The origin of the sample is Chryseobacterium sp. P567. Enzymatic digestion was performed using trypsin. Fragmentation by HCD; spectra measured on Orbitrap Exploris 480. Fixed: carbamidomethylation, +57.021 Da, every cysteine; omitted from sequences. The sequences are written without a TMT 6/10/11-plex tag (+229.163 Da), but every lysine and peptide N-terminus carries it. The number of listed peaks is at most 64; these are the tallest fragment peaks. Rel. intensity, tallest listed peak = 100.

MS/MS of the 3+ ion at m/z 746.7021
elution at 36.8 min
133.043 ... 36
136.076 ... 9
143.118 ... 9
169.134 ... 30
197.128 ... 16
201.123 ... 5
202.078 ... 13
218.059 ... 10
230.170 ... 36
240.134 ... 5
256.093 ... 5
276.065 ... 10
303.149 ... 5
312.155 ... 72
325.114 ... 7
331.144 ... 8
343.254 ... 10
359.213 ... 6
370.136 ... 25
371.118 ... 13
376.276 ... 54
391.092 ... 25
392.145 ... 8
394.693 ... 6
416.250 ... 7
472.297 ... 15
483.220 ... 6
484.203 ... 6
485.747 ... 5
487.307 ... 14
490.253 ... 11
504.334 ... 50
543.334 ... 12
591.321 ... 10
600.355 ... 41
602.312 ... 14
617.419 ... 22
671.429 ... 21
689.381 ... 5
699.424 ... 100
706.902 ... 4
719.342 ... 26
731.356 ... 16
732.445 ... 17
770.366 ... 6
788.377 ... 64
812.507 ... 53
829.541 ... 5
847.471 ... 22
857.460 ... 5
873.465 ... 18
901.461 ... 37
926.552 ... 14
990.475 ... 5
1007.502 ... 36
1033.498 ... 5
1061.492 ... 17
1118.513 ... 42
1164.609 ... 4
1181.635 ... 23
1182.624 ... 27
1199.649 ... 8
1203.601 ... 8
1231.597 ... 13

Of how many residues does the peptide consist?
15 residues in total.

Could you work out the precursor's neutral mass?
It comes to 2237.084 Da, via (m/z − 1.00728) × 3.

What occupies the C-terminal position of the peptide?
Lysine, written K.

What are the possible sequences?
WGEEGICGICDDLQK
Confidence: almost certain, 99%

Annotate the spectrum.
376.28 y1, 504.33 y2, 617.42 y3, 732.45 y4, 847.47 y5, 1007.50 y6, 416.25 b1, 602.31 b3, 731.36 b4, 788.38 b5, 901.46 b6, 1061.49 b7, 1118.51 b8, 1231.60 b9, 487.31 y2-17, 990.48 y6-17, 770.37 b5-18, 873.47 a6, 1033.50 a7, 1203.60 a9, 331.14 GIC internal, 391.09 CDD internal, 133.04 C(cam) immonium, 230.17 intact tag

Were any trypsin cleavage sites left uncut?
No missed sites.

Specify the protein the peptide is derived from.
Glucosidase (EG352_19565, A0AAD0YZ76, Chryseobacterium indologenes), residues 53 to 67; it is shared, with other genes numbering 4.